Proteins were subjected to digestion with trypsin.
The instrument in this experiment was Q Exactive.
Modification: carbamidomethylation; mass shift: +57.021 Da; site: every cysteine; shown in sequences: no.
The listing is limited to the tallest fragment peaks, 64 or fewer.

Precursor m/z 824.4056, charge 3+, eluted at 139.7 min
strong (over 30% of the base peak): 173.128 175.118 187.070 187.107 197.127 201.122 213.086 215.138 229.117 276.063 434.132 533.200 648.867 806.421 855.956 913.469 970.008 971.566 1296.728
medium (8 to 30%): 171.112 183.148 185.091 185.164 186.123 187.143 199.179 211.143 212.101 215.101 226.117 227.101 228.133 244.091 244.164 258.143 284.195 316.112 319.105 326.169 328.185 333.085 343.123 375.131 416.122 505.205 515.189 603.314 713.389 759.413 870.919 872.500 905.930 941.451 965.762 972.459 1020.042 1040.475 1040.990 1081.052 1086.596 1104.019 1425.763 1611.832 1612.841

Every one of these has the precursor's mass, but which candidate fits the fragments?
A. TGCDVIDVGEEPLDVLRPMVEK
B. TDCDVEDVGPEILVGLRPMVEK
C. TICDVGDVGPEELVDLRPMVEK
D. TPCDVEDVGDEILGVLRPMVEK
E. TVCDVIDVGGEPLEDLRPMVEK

A fits best. Matching b and y ions: 17 for A, 3 for B, 9 for C, 4 for D and 4 for E.

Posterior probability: 90%
Assigned peaks: y11 at 1296.728; y14^2+ at 806.421; y16^2+ at 913.469; y11^2+ at 648.867; b4 at 434.132; y17^2+ at 970.008; b5 at 533.200; internal-CD at 276.063; internal-ID-CO at 201.122; y15^2+ at 855.956; internal-DV-CO at 187.107; internal-GE at 187.070; internal-ID at 229.117; y8 at 971.566; y6 at 759.413; internal-PLD at 326.169; y9 at 1086.596; internal-PL-CO at 183.148; y14 isotope at 1612.841; a5 at 505.205; y2-H2O at 258.143; internal-GEE at 316.112; y7 at 872.500; b3 at 319.105; y14 at 1611.832; y5 at 603.314; b19-NH3^2+ at 1040.475; b5-H2O at 515.189; internal-PL at 211.143; internal-DV at 215.101; internal-CDV at 375.131; internal-GCD at 333.085; b4-H2O at 416.122; y12 at 1425.763; y12^2+ at 713.389; internal-DVI at 328.185; internal-EP at 227.101